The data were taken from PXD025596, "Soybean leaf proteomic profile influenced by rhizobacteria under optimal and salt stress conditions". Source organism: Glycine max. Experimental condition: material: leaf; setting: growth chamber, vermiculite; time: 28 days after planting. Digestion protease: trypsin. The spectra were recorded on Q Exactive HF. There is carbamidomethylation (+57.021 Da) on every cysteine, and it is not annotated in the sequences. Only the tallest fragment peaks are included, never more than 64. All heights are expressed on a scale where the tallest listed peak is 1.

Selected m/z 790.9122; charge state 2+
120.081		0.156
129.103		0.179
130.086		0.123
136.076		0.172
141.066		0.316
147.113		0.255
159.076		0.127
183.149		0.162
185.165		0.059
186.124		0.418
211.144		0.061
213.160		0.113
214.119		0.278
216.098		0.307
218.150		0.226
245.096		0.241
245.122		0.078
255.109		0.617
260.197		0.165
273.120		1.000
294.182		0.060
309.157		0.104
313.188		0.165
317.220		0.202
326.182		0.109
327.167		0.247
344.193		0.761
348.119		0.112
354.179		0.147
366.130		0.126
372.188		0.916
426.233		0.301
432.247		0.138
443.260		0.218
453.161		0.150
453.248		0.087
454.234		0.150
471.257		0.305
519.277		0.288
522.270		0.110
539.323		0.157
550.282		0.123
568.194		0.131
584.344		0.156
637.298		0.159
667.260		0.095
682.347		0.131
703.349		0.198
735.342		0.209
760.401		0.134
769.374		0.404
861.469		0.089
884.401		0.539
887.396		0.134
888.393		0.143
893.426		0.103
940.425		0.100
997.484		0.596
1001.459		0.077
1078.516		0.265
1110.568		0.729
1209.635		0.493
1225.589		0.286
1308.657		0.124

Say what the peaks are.
y1-H2O 129.103, y1-NH3 130.086, imm Y 136.076, b2-H2O 141.066, y1 147.113, b2 159.076, internal VI-CO 185.165, internal NV-CO 186.124, internal VI 213.160, internal NV 214.119, internal TN 216.098, y2 218.150, a3 245.122, b3-H2O 255.109, b3 273.120, internal NVV 313.188, y3 317.220, a4 344.193, internal DSY-H2O 348.119, b4-H2O 354.179, internal DSY 366.130, b4 372.188, y4 432.247, a5 443.260, internal DSYS 453.161, b5-H2O 453.248, b5-NH3 454.234, b5 471.257, y5 519.277, b6 584.344, y6 682.347, y7 769.374, y8 884.401, y9 997.484, y10 1110.568, y11 1209.635

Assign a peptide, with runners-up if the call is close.
GTNVVILDSYSDVAK
Estimated confidence: near certain